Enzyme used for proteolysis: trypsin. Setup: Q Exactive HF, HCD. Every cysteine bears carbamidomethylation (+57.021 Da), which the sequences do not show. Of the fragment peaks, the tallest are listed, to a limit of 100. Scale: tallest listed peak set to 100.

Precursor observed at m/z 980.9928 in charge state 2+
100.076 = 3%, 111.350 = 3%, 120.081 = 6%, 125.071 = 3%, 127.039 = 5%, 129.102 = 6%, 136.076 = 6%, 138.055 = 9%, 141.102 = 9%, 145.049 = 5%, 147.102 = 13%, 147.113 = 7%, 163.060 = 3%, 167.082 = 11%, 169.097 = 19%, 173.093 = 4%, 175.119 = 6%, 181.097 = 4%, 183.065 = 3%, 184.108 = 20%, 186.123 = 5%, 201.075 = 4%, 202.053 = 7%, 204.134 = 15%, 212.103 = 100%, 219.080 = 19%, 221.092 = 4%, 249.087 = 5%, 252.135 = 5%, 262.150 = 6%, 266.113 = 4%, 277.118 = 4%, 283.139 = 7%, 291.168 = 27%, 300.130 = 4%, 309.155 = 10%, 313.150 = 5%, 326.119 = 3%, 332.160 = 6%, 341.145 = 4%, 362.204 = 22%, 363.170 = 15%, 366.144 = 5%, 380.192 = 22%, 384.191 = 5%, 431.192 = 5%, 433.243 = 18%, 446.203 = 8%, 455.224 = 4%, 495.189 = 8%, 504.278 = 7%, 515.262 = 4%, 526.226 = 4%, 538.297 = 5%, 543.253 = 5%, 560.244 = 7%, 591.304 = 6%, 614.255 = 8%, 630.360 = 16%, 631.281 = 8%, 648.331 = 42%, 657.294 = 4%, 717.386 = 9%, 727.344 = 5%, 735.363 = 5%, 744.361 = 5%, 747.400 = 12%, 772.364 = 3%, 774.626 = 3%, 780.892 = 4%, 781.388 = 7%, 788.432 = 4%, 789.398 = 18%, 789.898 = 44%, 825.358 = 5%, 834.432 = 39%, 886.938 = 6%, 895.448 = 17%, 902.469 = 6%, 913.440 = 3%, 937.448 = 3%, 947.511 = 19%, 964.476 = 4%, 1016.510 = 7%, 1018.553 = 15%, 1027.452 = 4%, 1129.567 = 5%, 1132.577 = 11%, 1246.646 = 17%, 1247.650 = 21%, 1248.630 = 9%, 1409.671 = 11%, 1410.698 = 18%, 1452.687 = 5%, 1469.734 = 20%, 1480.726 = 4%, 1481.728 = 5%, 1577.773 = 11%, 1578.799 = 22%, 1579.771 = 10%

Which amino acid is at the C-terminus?
Lysine, i.e. K.

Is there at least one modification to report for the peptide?
None to report.

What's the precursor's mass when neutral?
1959.971 Da, where the mass equals 2 times (m/z − 1.00728).

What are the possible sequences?
ATPNPAYNNALSVGSAAASGK (confident)

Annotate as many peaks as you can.
y_1-H2O (129.102), imm(Y) (136.076), y_1 (147.113), b_2 (173.093), y_2-H2O (186.123), y_2 (204.134), b_3-H2O (252.135), internal NPA (283.139), y_3 (291.168), internal NNA (300.130), internal PNP (309.155), internal TPN (313.150), internal PAY (332.160), y_4 (362.204), internal PNPA (380.192), b_4 (384.191), y_5 (433.243), internal NPAY (446.203), y_6 (504.278), internal PNPAY (543.253), internal PAYNN (560.244), y_7 (591.304), internal PAYNNA (631.281), y_8 (648.331), y_9 (747.400), y_17-NH3^2+ (780.892), y_17-NH3^2+ 13C (781.388), y_17^2+ (789.398), y_10 (834.432), y_11 (947.511), y_12 (1018.553), y_13 (1132.577), y_14 (1246.646), y_14 13C (1247.650), y_16 (1480.726), y_16 13C (1481.728), y_17 (1577.773)

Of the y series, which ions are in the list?
y1, y2, y3, y4, y5, y6, y7, y8, y9, y10, y11, y12, y13, y14, y16 and y17.

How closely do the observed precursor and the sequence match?
The calculated m/z comes out at 980.9898, for an error of +3.1 ppm.